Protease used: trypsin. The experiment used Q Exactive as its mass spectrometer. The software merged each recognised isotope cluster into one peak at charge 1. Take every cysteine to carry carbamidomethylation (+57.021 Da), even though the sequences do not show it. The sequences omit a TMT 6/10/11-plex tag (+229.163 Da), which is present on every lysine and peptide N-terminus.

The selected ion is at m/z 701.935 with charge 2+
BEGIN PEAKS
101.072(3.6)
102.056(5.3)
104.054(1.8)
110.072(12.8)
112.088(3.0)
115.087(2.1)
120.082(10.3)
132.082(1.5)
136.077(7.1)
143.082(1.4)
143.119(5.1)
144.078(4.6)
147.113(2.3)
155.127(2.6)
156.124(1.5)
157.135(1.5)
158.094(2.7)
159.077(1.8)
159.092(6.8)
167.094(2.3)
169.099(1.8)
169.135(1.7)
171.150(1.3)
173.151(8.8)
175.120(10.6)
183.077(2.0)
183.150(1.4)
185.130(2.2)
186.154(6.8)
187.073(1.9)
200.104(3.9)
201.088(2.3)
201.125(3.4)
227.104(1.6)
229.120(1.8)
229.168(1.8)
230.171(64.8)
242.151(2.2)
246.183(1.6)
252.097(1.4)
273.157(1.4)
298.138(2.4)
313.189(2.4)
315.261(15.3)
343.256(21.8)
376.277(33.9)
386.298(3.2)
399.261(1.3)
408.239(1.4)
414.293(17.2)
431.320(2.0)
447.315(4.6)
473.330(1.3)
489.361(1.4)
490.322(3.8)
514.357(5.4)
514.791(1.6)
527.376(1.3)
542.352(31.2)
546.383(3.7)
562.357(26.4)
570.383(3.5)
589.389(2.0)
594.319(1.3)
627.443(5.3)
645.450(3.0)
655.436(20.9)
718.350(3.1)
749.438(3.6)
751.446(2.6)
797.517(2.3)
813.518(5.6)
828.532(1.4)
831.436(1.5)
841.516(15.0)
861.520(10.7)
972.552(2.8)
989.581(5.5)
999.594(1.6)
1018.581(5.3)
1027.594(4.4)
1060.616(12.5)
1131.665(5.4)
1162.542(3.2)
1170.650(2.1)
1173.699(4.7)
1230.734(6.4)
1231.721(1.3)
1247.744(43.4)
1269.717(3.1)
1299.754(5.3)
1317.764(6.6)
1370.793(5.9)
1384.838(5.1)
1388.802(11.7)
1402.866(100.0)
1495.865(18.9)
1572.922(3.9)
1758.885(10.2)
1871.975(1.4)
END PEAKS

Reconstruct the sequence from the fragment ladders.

Neutral mass 1401.855 Da (precursor m/z 701.935, 2+).

y series (read from the C-terminus; start 19.018, water plus a proton):
y1 376.277: +357.259 = K(+229.16)
y2 562.357: +186.080 = W
y4 861.520: +299.163 = perhaps L/I + W (order unknown)
y5 989.581: +128.061 = Q
y6 1060.616: +71.035 = A
From: last y ion; to: whole peptide (MH+); difference: 342.25 = L/I with the terminal +229.16

From the N-terminus, the b series, with one proton (1.007) as its origin:
b1 343.256: +342.249 = L/I with the terminal +229.16
b2 414.293: +71.037 = A
b3 542.352: +128.059 = Q
b4 655.436: +113.084 = L/I
b5 841.516: +186.080 = W
b6 1027.594: +186.078 = W
From the last b ion to the whole peptide (MH+ - H2O): 357.26 = K(+229.16)

The peptide that matches is LAQLWWK, with a calculated mass of 1401.854 Da. The ladders do not distinguish L from I.

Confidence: 99%
Fragment ions: 376.277 (y1), 562.357 (y2), 861.520 (y4), 989.581 (y5), 1060.616 (y6), 343.256 (b1), 414.293 (b2), 542.352 (b3), 655.436 (b4), 841.516 (b5), 1027.594 (b6), 972.552 (y5-NH3), 315.261 (a1), 386.298 (a2), 514.357 (a3), 627.443 (a4), 813.518 (a5), 1402.866 (precursor), 313.189 (internal-AQL), 101.072 (imm(Q)), 159.092 (imm(W)), 230.171 (cleaved tag)